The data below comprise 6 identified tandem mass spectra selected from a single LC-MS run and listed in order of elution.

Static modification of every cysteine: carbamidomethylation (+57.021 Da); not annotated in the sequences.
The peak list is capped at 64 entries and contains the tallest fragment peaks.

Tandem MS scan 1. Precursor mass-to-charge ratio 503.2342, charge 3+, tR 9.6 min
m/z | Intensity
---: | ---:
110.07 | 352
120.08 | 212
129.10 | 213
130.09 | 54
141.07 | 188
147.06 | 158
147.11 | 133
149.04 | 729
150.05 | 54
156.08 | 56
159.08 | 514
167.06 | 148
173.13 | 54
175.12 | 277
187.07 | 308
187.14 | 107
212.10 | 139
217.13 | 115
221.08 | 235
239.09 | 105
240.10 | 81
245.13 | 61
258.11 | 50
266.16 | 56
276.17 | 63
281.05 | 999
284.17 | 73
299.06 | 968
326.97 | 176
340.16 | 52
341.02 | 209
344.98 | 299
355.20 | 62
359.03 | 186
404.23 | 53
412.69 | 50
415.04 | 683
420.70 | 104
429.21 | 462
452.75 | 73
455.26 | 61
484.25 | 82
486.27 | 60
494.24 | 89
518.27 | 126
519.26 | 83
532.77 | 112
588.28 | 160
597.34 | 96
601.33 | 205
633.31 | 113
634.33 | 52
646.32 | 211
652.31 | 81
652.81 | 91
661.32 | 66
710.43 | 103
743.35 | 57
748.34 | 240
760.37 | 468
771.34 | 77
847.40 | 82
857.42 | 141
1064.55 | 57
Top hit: GEEQCGHLIEAHK, high
Annotated peaks: 159.08 a(2) | 110.07 imm H | 187.07 b(2) | 129.10 y(1)-H2O | 588.28 y(10)-NH3^2 | 147.11 y(1) | 532.77 y(9)^2 | 710.43 y(6) | 597.34 y(5) | 652.81 y(11)-NH3^2 | 484.25 y(4) | 652.31 y(11)-H2O^2 | 284.17 y(2) | 452.75 y(8)^2 | 661.32 y(11)^2 | 355.20 y(3) | 266.16 y(2)-H2O | 130.09 y(1)-NH3

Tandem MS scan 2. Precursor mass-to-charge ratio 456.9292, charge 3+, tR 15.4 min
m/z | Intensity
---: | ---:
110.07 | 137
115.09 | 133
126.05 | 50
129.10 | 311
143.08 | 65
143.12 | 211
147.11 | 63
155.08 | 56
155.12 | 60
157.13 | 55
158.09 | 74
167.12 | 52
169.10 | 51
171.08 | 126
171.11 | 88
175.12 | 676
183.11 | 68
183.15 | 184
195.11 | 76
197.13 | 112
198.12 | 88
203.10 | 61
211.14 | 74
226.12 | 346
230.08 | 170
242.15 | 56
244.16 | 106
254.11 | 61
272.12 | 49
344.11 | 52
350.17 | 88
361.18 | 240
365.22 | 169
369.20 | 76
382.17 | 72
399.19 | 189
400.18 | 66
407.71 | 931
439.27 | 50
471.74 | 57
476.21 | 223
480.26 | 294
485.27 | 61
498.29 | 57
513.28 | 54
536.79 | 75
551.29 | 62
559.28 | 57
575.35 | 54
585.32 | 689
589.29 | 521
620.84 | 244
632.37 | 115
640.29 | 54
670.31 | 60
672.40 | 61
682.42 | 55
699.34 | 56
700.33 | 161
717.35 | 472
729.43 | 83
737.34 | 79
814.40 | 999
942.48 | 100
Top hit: KAPLPFRPASER, high
Annotated peaks: 585.32 y(10)^2 | 175.12 y(1) | 480.26 y(8)^2 | 620.84 y(11)^2 | 197.13 b(4)-NH3^2 | 942.48 y(8)-NH3 | 536.79 y(9)^2 | 158.09 y(1)-NH3 | 183.11 b(2)-NH3 | 471.74 y(8)-NH3^2 | 559.28 y(5)

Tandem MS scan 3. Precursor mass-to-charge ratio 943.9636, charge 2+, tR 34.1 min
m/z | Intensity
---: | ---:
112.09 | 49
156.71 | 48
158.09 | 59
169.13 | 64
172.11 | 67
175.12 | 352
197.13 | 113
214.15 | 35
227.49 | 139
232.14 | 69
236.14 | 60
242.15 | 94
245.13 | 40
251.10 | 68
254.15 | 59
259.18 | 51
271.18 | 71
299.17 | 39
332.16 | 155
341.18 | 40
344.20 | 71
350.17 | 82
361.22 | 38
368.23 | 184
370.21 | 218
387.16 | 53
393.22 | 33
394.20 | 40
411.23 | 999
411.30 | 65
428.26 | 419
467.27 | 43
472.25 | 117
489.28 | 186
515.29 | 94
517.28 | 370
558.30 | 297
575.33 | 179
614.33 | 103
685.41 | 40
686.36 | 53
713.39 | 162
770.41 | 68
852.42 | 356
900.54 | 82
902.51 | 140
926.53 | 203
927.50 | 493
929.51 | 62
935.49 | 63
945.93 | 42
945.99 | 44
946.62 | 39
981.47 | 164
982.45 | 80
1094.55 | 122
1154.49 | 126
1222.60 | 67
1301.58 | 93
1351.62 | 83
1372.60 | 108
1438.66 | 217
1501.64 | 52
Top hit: YSVVSEQLEPAATSSYR, high
Annotated peaks: 852.42 y(8) | 175.12 y(1) | 1438.66 y(13) | 981.47 y(9) | 332.16 b(3)-H2O | 1094.55 y(10) | 350.17 b(3) | 251.10 b(2) | 1222.60 y(11) | 158.09 y(1)-NH3 | 112.09 imm R-NH3

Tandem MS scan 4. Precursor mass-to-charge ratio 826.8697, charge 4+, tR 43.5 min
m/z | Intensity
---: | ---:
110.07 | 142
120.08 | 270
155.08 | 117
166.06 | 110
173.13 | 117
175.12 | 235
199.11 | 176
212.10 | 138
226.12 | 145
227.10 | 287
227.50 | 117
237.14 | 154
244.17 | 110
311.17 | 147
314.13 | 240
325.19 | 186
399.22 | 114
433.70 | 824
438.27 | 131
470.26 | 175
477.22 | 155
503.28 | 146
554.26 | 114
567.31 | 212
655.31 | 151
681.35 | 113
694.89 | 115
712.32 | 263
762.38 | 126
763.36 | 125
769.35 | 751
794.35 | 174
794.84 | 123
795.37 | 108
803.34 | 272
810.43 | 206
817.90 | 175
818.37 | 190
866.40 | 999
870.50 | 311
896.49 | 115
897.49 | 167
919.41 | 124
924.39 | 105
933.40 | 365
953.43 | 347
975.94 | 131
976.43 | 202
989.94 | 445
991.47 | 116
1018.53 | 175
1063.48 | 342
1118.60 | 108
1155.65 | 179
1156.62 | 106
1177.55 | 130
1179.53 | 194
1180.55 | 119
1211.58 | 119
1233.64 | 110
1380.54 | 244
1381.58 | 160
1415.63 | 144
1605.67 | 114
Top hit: EAEEEFWHGQHPQPYIFPESPGGTSYER, fairly high
Annotated peaks: 866.40 y(8) | 433.70 y(8)^2 | 769.35 y(7) | 989.94 b(16)^2 | 933.40 b(15)^2 | 953.43 y(9) | 1063.48 b(17)^2 | 227.10 int. PE | 803.34 b(13)^2 | 120.08 imm F | 712.32 y(6) | 1380.54 b(11) | 314.13 int. PES | 175.12 y(1) | 1179.53 y(11) | 199.11 int. PE-CO | 477.22 y(9)^2 | 655.31 y(5) | 226.12 int. PQ | 110.07 imm H | 212.10 int. PGG | 155.08 int. PG | 554.26 y(4) | 1605.67 b(13) | 795.37 y(21)^3 | 924.39 b(15)-H2O^2

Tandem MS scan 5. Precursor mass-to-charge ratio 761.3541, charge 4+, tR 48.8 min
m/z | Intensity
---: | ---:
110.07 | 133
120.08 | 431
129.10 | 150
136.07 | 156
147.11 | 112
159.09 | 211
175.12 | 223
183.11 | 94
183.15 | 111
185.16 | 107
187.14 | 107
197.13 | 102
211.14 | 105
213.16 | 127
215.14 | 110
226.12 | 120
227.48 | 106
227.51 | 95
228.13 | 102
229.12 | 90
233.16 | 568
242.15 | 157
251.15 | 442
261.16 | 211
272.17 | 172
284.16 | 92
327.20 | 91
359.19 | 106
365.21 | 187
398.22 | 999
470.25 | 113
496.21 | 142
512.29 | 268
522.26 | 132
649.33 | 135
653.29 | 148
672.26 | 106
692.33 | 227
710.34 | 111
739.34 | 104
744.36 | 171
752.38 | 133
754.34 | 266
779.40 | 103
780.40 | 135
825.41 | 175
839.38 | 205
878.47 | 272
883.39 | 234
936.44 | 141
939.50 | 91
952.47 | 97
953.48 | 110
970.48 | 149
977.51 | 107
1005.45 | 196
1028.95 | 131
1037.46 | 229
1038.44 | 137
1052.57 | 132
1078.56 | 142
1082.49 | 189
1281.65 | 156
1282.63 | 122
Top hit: FLSNGHVTIPGQQDKDM[+15.9949]FQETMEAFR, fairly high
Annotated peaks: 233.16 a(2) | 120.08 imm F | 754.34 y(6) | 883.39 y(7) | 1037.46 y(17)^2 | 175.12 y(1) | 261.16 b(2) | 1005.45 y(17)-CH4SO^2 | 653.29 y(10)^2 | 110.07 imm H | 522.26 y(4) | 1028.95 y(17)-NH3^2 | 953.48 b(9)-NH3 M+1 | 952.47 b(9)-NH3

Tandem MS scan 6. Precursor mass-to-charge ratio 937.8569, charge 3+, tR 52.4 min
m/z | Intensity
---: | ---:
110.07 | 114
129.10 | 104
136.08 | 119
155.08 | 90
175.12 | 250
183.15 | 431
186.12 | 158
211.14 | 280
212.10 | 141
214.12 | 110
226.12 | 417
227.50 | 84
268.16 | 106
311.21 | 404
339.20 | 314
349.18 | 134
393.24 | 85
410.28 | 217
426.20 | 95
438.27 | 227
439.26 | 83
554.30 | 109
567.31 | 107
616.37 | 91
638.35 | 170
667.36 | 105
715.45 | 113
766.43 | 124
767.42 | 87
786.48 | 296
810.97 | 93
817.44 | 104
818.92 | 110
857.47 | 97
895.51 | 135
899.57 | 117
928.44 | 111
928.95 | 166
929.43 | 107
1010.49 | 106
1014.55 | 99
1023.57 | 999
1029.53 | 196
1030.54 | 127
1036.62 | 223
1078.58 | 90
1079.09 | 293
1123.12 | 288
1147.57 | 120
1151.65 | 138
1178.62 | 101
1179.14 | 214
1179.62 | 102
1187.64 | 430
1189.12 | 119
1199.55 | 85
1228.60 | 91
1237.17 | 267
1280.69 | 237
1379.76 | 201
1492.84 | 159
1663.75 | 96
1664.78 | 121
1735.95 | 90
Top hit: AGPLVEAQPNVDKLVEDHLAVQSLIR, fairly high
Annotated peaks: 1023.57 y(18)^2 | 183.15 int. PL-CO | 1187.64 y(21)^2 | 226.12 b(3) | 311.21 a(4) | 339.20 b(4) | 786.48 y(7) | 1079.09 y(19)-NH3^2 | 1123.12 y(20)^2 | 211.14 int. PL | 1237.17 y(22)^2 | 175.12 y(1) | 1280.69 y(11) | 438.27 b(5) | 1036.62 y(9) | 410.28 a(5) | 1179.14 y(21)-NH3^2 | 1379.76 y(12) | 638.35 b(7) | 1492.84 y(13) | 186.12 int. NV-CO | 212.10 int. PN | 1151.65 y(10) | 766.43 b(15)^2 | 899.57 y(8) | 110.07 imm H | 715.45 y(6) | 214.12 int. NV | 554.30 int. PNVDK | 567.31 b(6) | 268.16 int. GPL | 1178.62 y(21)-H2O^2 | 1014.55 y(18)-H2O^2 | 426.20 int. EAQP | 810.97 y(14)^2 | 616.37 y(5) | 1735.95 y(15) | 155.08 int. GP | 1078.58 y(19)-H2O^2

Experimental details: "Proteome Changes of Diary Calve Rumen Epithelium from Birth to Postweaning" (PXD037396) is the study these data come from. The sample was taken from Bos taurus. The protease here was trypsin. Data were collected with HCD fragmentation on Q Exactive HF.